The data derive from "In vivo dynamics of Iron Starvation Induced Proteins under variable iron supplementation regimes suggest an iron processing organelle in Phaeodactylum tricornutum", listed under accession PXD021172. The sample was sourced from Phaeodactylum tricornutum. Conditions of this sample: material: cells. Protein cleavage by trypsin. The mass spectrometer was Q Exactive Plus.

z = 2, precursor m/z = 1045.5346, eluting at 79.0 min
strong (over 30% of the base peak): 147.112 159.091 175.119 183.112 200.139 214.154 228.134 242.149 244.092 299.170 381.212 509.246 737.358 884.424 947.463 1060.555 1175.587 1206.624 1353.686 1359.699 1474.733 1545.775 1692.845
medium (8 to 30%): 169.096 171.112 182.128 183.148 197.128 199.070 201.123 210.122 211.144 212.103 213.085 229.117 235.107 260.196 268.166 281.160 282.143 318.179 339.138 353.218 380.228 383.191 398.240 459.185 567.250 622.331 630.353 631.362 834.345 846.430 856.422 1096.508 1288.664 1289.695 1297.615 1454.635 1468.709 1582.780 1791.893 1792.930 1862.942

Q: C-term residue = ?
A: Residue: arginine (R).

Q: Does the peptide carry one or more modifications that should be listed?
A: No, none to report.

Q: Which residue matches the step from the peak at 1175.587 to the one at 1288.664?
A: A residue mass of 113.084, that of leucine or isoleucine (L/I), matches the observed gap of 113.077.

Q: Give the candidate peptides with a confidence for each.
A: QVAVFADALDLTSEGGLLDR
Match probability: 90%
Close rivals: none

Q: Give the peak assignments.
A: y1 175.119, y6 630.353, y8 846.430, y9 947.463, y10 1060.555, y11 1175.587, y12 1288.664, y13 1359.699, y14 1474.733, y15 1545.775, y16 1692.845, y17 1791.893, y18 1862.942, b2 228.134, b3 299.170, b4 398.240, b2-H2O 210.122, b3-H2O 281.160, b3-NH3 282.143, b4-H2O 380.228, b4-NH3 381.212, a2 200.139, int VA 171.112, int LD-CO 201.123, int LD 229.117, int EGG 244.092, int AVF 318.179

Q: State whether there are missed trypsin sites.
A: The peptide contains none.

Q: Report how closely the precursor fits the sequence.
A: -6.9 ppm, based on a calculated m/z of 1045.5419.

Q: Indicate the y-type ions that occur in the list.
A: y1, y6, y8, y9, y10, y11, y12, y13, y14, y15, y16, y17 and y18.